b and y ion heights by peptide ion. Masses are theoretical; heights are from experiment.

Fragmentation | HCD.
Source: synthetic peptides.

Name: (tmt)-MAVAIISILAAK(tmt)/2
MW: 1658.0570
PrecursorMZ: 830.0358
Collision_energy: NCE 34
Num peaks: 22
361.2107 45 b1+
376.2757 50 y1+
432.2478 69 b2+
447.3128 49 y2+
518.3500 58 y3+
531.3162 80 b3+
602.3533 100 b4+
631.4340 55 y4+
715.4374 93 b5+
744.5181 23 y5+
828.5215 57 b6+
831.5501 71 y6+
915.5535 37 b7+
944.6342 66 y7+
1028.6376 10 b8+
1057.7183 33 y8+
1128.7554 48 y9+
1141.7217 26 b9+
1212.7588 17 b10+
1227.8237 19 y10+
1283.7959 7 b11+
1298.8608 20 y11+

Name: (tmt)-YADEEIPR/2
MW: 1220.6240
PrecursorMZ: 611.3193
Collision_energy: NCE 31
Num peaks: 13
175.1190 17 y1+
272.1717 30 y2+
385.2558 54 y3+
393.2336 18 b1+
464.2707 10 b2+
514.2984 29 y4+
579.2976 92 b3+
643.3409 91 y5+
708.3402 31 b4+
758.3679 9 y6+
829.4050 25 y7+
837.3828 100 b5+
950.4669 58 b6+

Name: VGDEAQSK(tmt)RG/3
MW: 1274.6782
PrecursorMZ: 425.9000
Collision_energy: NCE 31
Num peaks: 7
157.0972 3 b2+
338.7188 1 y4++
402.7481 3 y5++
438.2667 10 y6++
502.7880 19 y7++
560.3014 24 y8++
588.8121 100 y9++